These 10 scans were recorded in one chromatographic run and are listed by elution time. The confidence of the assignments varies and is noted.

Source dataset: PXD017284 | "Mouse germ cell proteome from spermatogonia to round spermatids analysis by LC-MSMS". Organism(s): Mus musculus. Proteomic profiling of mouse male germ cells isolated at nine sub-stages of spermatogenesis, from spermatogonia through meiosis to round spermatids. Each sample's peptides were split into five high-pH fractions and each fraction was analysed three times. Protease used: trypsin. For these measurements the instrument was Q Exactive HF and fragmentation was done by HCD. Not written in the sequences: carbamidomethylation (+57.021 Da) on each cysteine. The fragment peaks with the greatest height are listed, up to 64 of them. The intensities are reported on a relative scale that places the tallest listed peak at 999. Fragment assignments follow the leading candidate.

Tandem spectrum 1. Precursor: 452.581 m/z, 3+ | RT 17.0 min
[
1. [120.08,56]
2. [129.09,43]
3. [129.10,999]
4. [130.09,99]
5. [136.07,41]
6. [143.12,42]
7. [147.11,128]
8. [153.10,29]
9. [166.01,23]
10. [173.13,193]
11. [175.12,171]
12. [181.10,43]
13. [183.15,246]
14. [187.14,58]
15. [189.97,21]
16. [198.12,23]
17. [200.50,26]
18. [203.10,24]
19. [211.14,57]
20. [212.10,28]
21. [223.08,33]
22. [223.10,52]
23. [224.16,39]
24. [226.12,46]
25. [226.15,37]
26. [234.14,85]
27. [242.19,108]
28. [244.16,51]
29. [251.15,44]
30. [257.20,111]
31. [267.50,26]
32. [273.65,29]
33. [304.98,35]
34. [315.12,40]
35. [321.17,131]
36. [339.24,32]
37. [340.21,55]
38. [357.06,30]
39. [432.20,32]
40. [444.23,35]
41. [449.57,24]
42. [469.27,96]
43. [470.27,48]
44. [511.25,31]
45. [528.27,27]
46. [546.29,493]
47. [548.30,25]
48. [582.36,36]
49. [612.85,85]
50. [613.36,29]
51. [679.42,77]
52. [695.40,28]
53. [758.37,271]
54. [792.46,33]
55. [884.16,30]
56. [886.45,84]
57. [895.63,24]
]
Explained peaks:
| m/z | ion |
|---|---|
| 147.11 | y1 |
| 234.14 | y2 |
| 321.17 | y3 |
| 546.29 | y5 |
| 273.65 | y5^2 |
| 758.37 | y7 |
| 886.45 | y8 |
| 612.85 | y11^2 |
| 129.10 | y1-H2O |
| 130.09 | y1-NH3 |
| 432.20 | y4-NH3 |
| 528.27 | y5-H2O |
| 339.24 | int(PLK) |
| 469.27 | int(KKPD) |
Assignment: MPLKKPDPQSSK
Assignment confidence: 99%

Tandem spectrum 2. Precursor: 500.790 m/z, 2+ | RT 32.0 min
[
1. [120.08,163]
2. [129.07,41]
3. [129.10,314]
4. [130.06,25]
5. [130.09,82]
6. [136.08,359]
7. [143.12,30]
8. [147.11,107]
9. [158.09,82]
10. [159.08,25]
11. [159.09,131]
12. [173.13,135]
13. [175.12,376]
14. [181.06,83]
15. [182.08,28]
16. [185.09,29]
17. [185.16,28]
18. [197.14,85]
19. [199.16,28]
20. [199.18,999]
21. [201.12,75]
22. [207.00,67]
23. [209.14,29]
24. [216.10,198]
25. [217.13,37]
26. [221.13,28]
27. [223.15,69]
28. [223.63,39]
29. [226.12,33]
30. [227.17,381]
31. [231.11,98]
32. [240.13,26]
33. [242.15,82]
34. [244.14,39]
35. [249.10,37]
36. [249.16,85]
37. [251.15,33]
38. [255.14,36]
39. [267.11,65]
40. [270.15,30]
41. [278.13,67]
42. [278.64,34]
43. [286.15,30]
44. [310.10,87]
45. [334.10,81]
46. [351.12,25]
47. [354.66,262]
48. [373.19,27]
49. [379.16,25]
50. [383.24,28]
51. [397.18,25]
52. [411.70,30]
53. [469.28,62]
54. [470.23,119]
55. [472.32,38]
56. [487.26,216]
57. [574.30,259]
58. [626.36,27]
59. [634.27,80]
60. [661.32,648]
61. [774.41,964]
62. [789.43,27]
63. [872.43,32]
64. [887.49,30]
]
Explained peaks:
| m/z | ion |
|---|---|
| 175.12 | y1 |
| 487.26 | y4 |
| 574.30 | y5 |
| 661.32 | y6 |
| 774.41 | y7 |
| 887.49 | y8 |
| 227.17 | b2 |
| 158.09 | y1-NH3 |
| 286.15 | y2-NH3 |
| 373.19 | y3-NH3 |
| 470.23 | y4-NH3 |
| 278.64 | y5-H2O^2 |
| 199.18 | a2 |
| 173.13 | int(IS-CO) |
| 185.09 | int(SP) |
| 201.12 | int(IS) |
| 216.10 | int(SQ) |
Assignment: LIISSPSQR
Assignment confidence: 99%

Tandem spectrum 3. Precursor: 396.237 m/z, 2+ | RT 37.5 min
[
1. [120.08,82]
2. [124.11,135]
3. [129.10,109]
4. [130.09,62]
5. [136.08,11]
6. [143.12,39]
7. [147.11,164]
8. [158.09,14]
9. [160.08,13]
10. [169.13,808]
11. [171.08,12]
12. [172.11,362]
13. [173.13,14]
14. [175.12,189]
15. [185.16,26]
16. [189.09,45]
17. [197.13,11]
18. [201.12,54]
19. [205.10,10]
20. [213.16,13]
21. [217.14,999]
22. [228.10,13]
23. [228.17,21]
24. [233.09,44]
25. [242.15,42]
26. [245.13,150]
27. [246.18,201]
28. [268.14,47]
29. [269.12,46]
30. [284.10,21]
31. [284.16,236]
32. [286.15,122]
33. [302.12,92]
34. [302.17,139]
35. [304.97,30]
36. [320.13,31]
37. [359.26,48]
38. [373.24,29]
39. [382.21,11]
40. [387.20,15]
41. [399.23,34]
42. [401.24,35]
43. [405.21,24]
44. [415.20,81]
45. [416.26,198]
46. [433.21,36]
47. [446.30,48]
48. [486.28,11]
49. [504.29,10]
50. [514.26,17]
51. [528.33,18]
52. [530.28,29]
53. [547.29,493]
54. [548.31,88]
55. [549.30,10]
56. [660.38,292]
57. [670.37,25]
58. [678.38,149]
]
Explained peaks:
| m/z | ion |
|---|---|
| 147.11 | y1 |
| 246.18 | y2 |
| 359.26 | y3 |
| 678.38 | y6 |
| 245.13 | b2 |
| 433.21 | b4 |
| 129.10 | y1-H2O |
| 130.09 | y1-NH3 |
| 228.17 | y2-H2O |
| 415.20 | b4-H2O |
| 217.14 | a2 |
| 405.21 | a4 |
| 284.16 | int(TSL-H2O) |
| 302.12 | int(MTS-H2O) |
| 302.17 | int(TSL) |
| 320.13 | int(MTS) |
| 401.24 | int(TSLV) |
Assignment: LMTSLVK
Assignment confidence: 99%

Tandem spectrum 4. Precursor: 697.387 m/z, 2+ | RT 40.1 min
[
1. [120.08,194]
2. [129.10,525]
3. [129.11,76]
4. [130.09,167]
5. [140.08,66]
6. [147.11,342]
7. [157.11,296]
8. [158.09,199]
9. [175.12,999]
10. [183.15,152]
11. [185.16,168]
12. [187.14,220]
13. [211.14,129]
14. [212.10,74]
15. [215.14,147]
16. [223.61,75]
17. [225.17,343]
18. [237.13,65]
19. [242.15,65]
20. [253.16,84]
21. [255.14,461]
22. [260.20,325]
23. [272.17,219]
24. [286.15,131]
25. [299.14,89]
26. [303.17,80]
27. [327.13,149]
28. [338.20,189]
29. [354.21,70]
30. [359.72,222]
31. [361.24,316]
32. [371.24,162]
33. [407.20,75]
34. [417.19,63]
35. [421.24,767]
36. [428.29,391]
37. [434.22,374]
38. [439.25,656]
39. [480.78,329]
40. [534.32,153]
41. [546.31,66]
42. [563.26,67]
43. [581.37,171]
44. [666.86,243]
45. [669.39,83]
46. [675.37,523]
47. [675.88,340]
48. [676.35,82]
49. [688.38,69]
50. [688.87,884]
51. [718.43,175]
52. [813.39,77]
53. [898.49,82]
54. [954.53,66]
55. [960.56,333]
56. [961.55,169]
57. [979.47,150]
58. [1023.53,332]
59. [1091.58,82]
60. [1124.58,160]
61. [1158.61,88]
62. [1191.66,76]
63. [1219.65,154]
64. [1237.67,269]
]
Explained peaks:
| m/z | ion |
|---|---|
| 175.12 | y1 |
| 303.17 | y2 |
| 434.22 | y3 |
| 563.26 | y4 |
| 676.35 | y5 |
| 813.39 | y6 |
| 407.20 | y6^2 |
| 1023.53 | y8 |
| 1124.58 | y9 |
| 1237.67 | y10 |
| 371.24 | b3 |
| 581.37 | b5 |
| 718.43 | b6 |
| 359.72 | b6^2 |
| 960.56 | b8 |
| 480.78 | b8^2 |
| 1091.58 | b9 |
| 546.31 | b9^2 |
| 1219.65 | b10 |
| 157.11 | y1-H2O |
| 158.09 | y1-NH3 |
| 286.15 | y2-NH3 |
| 417.19 | y3-NH3 |
| 253.16 | b2-NH3 |
| 354.21 | b3-NH3 |
| 129.11 | a1 |
| 1191.66 | a10 |
| 688.38 | p-H2O^2 |
| 688.87 | p-NH3^2 |
| 183.15 | int(PL-CO) |
| 187.14 | int(LT-CO) |
| 211.14 | int(PL) |
| 215.14 | int(LT) |
Assignment: RLTPLHLEMQR
Assignment confidence: 99%

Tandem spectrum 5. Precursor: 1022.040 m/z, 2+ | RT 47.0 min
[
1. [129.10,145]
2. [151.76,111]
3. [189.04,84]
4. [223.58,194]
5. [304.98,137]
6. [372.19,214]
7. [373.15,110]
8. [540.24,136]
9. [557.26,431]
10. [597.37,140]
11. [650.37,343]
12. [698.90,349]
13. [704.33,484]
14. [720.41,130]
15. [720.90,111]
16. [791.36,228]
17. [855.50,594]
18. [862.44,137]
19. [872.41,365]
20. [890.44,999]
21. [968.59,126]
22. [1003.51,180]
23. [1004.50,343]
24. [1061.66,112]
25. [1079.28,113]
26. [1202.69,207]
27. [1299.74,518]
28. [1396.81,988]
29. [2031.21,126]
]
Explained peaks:
| m/z | ion |
|---|---|
| 855.50 | y8 |
| 968.59 | y9 |
| 1202.69 | y11 |
| 1299.74 | y12 |
| 650.37 | y12^2 |
| 1396.81 | y13 |
| 698.90 | y13^2 |
| 373.15 | b4-H2O |
Assignment: MSATQQPPPHIPVQVVGTR
Assignment confidence: 90%

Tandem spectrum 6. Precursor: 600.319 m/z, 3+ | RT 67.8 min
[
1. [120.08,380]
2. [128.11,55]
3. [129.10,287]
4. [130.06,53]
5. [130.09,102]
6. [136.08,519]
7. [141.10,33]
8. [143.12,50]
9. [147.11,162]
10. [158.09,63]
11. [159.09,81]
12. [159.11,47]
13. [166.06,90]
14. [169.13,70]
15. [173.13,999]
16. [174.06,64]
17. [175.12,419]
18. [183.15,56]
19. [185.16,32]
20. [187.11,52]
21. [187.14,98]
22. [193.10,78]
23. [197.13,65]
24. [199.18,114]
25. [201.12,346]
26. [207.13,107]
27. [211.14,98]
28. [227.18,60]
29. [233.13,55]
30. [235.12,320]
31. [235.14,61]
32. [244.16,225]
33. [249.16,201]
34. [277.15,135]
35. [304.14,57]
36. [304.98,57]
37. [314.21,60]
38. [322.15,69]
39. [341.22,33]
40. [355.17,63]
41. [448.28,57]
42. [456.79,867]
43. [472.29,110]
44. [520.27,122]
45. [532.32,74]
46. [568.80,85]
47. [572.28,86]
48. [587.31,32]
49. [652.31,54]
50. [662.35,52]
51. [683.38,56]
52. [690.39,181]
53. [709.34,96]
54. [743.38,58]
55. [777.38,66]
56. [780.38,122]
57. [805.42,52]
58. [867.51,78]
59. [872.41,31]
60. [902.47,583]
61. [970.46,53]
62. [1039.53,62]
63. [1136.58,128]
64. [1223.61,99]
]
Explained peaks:
| m/z | ion |
|---|---|
| 175.12 | y1 |
| 472.29 | y4 |
| 690.39 | y6 |
| 805.42 | y7 |
| 902.47 | y8 |
| 1039.53 | y9 |
| 520.27 | y9^2 |
| 1136.58 | y10 |
| 568.80 | y10^2 |
| 1223.61 | y11 |
| 743.38 | y13^2 |
| 201.12 | b2 |
| 314.21 | b3 |
| 158.09 | y1-NH3 |
| 173.13 | a2 |
| 159.11 | int(VS-CO) |
| 187.11 | int(VS) |
| 199.18 | int(IL-CO) |
| 207.13 | int(PH-CO) |
| 227.18 | int(IL) |
| 235.12 | int(PH) |
| 249.16 | int(LY-CO) |
| 277.15 | int(LY) |
| 304.14 | int(SPH-H2O) |
| 322.15 | int(SPH) |
| 120.08 | imm(F) |
| 136.08 | imm(Y) |
Assignment: SILYVSPHPDAFPSLR
Assignment confidence: 99%

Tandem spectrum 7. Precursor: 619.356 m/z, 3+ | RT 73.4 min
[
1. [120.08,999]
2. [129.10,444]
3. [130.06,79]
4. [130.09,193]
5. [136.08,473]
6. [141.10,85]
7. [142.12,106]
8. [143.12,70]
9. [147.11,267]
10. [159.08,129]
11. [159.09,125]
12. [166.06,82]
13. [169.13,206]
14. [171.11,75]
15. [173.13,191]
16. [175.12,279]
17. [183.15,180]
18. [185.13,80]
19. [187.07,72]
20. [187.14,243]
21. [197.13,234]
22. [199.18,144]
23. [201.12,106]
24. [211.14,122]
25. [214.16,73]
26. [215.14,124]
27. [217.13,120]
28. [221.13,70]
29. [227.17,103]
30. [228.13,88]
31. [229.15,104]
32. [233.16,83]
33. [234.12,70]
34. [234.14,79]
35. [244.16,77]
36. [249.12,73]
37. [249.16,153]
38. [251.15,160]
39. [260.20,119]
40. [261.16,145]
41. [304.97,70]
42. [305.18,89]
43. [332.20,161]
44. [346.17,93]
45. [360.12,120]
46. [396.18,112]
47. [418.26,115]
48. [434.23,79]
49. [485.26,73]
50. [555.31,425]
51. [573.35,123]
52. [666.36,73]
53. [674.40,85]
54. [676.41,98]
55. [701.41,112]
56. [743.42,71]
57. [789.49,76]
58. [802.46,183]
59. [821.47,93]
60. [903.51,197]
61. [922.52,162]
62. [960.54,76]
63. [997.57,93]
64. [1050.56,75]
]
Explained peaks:
| m/z | ion |
|---|---|
| 147.11 | y1 |
| 234.14 | y2 |
| 305.18 | y3 |
| 418.26 | y4 |
| 821.47 | y15^2 |
| 215.14 | b2 |
| 129.10 | y1-H2O |
| 130.09 | y1-NH3 |
| 201.12 | y4-NH3^2 |
| 197.13 | b2-H2O |
| 187.14 | a2 |
| 120.08 | imm(F) |
Assignment: ITTVVQHTFQGLILASK
Assignment confidence: 90%

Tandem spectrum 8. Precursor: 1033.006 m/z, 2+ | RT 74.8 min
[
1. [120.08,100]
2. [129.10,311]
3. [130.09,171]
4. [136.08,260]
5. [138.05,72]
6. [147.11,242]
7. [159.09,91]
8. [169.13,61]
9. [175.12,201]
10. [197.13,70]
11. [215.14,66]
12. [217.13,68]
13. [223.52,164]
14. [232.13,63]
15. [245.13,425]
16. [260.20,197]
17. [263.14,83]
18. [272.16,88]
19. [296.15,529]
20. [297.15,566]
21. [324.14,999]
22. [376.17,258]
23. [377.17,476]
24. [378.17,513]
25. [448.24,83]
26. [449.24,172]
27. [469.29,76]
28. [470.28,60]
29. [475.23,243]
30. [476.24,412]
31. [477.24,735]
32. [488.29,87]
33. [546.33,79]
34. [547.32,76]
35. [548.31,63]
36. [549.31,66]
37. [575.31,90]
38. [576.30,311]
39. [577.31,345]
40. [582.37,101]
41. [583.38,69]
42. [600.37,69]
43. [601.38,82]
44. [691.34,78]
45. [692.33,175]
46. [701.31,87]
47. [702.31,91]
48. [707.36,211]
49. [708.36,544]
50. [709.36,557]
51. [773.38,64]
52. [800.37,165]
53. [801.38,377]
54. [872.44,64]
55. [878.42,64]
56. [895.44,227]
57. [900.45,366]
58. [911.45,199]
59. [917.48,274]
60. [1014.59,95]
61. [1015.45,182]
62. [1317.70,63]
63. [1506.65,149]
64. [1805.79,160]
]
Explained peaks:
| m/z | ion |
|---|---|
| 147.11 | y1 |
| 260.20 | y2 |
| 911.45 | b7 |
| 1506.65 | b13 |
| 1805.79 | b16 |
| 129.10 | y1-H2O |
| 130.09 | y1-NH3 |
| 801.38 | b14-H2O^2 |
| 136.08 | imm(Y) |
| 159.09 | imm(W) |
Assignment: RLPWGWDYSGSSNLGELK
Assignment confidence: 60%

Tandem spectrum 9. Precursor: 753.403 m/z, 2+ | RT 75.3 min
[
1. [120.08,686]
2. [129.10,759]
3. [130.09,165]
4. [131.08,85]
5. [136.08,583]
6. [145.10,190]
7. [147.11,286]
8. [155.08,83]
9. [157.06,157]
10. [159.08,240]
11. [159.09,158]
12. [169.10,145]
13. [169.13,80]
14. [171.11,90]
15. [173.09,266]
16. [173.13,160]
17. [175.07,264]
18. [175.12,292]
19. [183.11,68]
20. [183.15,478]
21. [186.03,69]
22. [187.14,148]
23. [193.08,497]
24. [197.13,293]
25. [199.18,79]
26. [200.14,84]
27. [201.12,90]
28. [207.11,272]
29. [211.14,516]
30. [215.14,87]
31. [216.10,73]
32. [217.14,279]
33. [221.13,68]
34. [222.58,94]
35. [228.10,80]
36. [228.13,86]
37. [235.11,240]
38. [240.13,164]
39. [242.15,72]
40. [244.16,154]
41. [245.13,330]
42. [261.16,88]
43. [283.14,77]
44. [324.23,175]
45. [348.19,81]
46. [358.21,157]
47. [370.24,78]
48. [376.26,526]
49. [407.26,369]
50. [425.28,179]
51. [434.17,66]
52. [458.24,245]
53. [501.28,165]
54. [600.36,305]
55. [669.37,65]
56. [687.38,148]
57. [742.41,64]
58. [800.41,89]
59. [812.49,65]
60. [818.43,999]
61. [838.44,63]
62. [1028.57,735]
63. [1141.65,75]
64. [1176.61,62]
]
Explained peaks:
| m/z | ion |
|---|---|
| 193.08 | y2 |
| 370.24 | b3 |
| 501.28 | b4 |
| 600.36 | b5 |
| 687.38 | b6 |
| 818.43 | b7 |
| 458.24 | b8^2 |
| 1028.57 | b9 |
| 1141.65 | b10 |
| 175.07 | y2-H2O |
| 240.13 | b2-NH3 |
| 669.37 | b6-H2O |
| 800.41 | b7-H2O |
| 324.23 | int(PLL) |
| 425.28 | int(PLLT) |
Assignment: KQLMVSMPLLTASS
Assignment confidence: 99%

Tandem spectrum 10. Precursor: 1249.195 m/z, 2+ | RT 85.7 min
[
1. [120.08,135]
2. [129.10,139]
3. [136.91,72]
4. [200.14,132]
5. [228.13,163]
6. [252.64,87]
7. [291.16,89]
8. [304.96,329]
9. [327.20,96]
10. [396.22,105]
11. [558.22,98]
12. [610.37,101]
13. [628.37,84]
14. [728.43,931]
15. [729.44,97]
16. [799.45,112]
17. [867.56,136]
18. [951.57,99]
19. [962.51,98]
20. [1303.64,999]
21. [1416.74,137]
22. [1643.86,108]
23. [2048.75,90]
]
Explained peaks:
| m/z | ion |
|---|---|
| 291.16 | y3 |
| 728.43 | y7 |
| 799.45 | y8 |
| 962.51 | y9 |
| 1303.64 | y12 |
| 1416.74 | y13 |
| 1643.86 | y15 |
| 228.13 | b2 |
| 327.20 | b3 |
| 628.37 | b6 |
| 129.10 | y1-H2O |
| 396.22 | b4-H2O |
| 610.37 | b6-H2O |
| 951.57 | b9-NH3 |
| 200.14 | a2 |
Assignment: QVVSTLLINIIPEDYAPLNLSGK
Assignment confidence: 90%